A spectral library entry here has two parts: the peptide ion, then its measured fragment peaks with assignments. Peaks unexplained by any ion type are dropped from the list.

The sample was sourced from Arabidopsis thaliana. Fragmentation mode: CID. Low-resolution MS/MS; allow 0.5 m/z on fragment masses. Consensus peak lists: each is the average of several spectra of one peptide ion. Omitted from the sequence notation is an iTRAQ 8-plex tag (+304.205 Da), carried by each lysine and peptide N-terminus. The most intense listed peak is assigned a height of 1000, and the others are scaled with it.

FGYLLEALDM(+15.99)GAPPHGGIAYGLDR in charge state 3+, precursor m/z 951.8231
452.3[129] = b1
530.0[354] = y10^2+
627.0[1000] = y12^2+
672.3[138] = b3
694.4[218] = y6
764.5[278] = y15^2+
785.6[203] = b4
878.3[145] = y17^2+
898.5[149] = b5 or b14^2+
1027.4[232] = b6
1155.6[228] = y11
1211.7[155] = b8
1226.4[166] = b21^2+
1252.6[574] = y12
1326.8[213] = b9
1327.6[171] = b9 13C
1602.0[288] = b12
1602.9[184] = b12 13C
Probability correct: 0.99

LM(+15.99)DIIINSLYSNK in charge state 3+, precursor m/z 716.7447
451.4[511] = y1
452.5[114] = y1 13C
508.4[123] = y6^2+
510.4[168] = b6^2+
602.1[681] = b8-18^2+
611.1[397] = b8^2+
652.4[562] = y3
653.4[183] = y3 13C
658.6[1000] = b9-18^2+
748.8[303] = b10^2+
792.4[237] = b11^2+ or y11^2+
815.5[619] = y4
816.6[187] = y4 13C
906.5[292] = b5
1019.6[219] = b6
Probability correct: 0.99

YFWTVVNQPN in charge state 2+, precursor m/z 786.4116
472.2[94] = y4
571.3[106] = y5
670.4[125] = y6
771.5[106] = y7
801.5[72] = b3
1001.5[220] = b5
1100.6[557] = b6
1101.6[104] = b6 13C
1214.8[113] = b7
1215.7[64] = b7 13C
1342.8[1000] = b8
1343.9[364] = b8 13C
Probability correct: 0.99

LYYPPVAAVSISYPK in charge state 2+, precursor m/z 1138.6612
451.4[146] = y1
548.4[428] = y2
581.4[313] = b2
716.5[162] = a3
744.4[794] = b3
745.5[224] = b3 13C
998.6[188] = y6
1037.6[72] = b6
1097.7[49] = y7
1239.8[61] = y9
1435.9[60] = y11
1436.9[56] = y11 13C
1461.0[190] = b11-18
1461.9[242] = b11-17
1463.0[70] = b11-17 13C
1478.9[106] = b11
1533.0[1000] = y12
1533.9[634] = y12 13C
1547.9[49] = b12-18
1565.9[82] = b12
1566.8[44] = b12 13C
1696.0[192] = y13
1697.2[145] = y13 13C
1711.0[263] = b13-18
1712.0[216] = b13-18 13C
1729.0[134] = b13
1730.0[82] = b13 13C
Probability correct: 0.99

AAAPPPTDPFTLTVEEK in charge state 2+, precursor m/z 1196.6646
376.4[82] = b1
419.3[28] = a2
447.4[194] = b2
451.5[43] = y1
490.4[39] = a3
518.4[588] = b3
519.4[51] = b3 13C
580.5[23] = y2
709.6[26] = y3
938.2[356] = y14^2+
1025.5[401] = b8
1026.7[137] = b8 13C
1349.8[90] = y9-18
1367.7[642] = y9
1368.7[297] = y9 13C
1680.9[51] = y12
1681.9[50] = y12 13C
1777.9[92] = y13
1779.0[93] = y13 13C
1812.8[32] = b15
1874.9[1000] = y14
1876.0[694] = y14 13C
1946.2[59] = y15
1947.1[25] = y15 13C
Probability correct: 0.99